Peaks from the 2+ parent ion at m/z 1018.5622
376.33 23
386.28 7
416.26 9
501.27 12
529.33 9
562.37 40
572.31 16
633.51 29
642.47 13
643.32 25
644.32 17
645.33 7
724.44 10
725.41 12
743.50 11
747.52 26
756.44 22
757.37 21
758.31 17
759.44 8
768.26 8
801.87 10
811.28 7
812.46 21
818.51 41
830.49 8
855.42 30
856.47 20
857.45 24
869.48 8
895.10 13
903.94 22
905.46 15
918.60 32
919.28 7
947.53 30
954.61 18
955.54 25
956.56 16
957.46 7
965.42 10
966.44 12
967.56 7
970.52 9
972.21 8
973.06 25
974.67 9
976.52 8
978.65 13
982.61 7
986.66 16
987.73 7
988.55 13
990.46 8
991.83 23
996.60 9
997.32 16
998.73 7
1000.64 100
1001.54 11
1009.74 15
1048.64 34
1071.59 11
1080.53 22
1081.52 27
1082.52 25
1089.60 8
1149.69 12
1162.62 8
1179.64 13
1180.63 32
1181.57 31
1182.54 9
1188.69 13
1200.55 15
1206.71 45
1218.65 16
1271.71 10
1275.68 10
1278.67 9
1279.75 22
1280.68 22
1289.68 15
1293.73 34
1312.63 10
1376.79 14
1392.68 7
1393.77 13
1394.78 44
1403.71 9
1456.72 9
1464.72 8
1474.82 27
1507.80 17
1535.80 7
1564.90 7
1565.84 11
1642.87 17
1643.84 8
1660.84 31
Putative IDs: {"[TMT6plex]-WLLTSGTTEANAWK[TMT6plex]": "firm, 99%"}
Theoretical neutral mass: 2035.1144 Da
Intensity explained: 40%
Backbone bonds with an ion: 13 of 13
Protein match: Streptavidin (P22629)
Residues: 132-145
Precursor neutral mass: 2035.110 Da
Specificity: one end was not made by the enzyme
Peaks accounted for: [(376.33, "y1"), (416.26, "b1"), (529.33, "b2"), (562.37, "y2"), (633.51, "y3"), (642.47, "b3"), (743.50, "b4"), (747.52, "y4"), (811.28, "y13++"), (812.46, "b5-H2O"), (818.51, "y5"), (830.49, "b5"), (869.48, "b6-H2O"), (947.53, "y6"), (970.52, "b7-H2O"), (988.55, "b7"), (1009.74, "p-H2O++"), (1048.64, "y7"), (1071.59, "b8-H2O"), (1089.60, "b8"), (1149.69, "y8"), (1188.69, "y9-H2O"), (1206.71, "y9"), (1218.65, "b9"), (1271.71, "b10-H2O"), (1275.68, "y10-H2O"), (1289.68, "b10"), (1293.73, "y10"), (1376.79, "y11-H2O"), (1394.78, "y11"), (1403.71, "b11"), (1474.82, "b12"), (1507.80, "y12"), (1642.87, "b13-H2O"), (1660.84, "b13")]

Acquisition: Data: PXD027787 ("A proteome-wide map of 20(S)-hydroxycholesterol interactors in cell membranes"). The sample derives from Mus musculus. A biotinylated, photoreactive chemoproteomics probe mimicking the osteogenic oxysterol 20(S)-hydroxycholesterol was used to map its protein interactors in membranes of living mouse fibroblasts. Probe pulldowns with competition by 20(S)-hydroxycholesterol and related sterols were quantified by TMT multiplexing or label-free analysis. Sample conditions: strain: NIH3T3; material: cell lysate; extract: biotinylated 20(S)-hydroxycholesterol probe pulldown; method: TMT6plex labelling, real-time search. Enzyme: trypsin. The peptide ions were fragmented by CID. The fragment scans are low resolution (about ±0.5 m/z).